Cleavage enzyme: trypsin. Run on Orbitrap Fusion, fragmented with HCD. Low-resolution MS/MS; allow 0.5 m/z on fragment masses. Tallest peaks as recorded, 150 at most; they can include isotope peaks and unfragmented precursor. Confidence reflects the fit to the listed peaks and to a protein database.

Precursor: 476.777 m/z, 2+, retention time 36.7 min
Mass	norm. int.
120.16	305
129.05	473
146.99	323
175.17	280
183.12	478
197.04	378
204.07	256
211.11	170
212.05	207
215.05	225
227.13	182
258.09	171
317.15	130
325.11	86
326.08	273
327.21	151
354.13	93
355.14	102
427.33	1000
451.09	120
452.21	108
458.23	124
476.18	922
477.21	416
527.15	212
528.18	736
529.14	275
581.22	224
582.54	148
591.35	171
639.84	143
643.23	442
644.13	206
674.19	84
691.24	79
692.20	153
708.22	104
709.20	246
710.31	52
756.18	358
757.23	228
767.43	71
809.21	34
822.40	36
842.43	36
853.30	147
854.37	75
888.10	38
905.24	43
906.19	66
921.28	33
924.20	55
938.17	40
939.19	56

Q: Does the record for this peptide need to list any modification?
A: No, nothing to report.

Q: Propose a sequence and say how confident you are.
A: VPLDPNIGK
Reliability: 0.99

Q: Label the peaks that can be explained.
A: 427.33 -> y8++, 528.18 -> y5, 129.05 -> y1-H2O, 643.23 -> y6, 197.04 -> b2, 756.18 -> y7, 146.99 -> y1, 529.14 -> y5 isotope, 204.07 -> y2, 757.23 -> y7 isotope, 644.13 -> y6 isotope, 853.30 -> y8, 317.15 -> y3, 854.37 -> y8 isotope

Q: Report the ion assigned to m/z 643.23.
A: The peak at m/z 643.23 belongs to y6, i.e. the last 6 residues (DPNIGK), charge 1+.

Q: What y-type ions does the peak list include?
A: y1, y2, y3, y5, y6, y7 and y8.

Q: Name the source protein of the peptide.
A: Cytosolic Fe-S cluster assembly factor nubp1-A (nubp1-A, Q3KQF0), residues 271 to 279 (not unique: other genes encoding it, 3).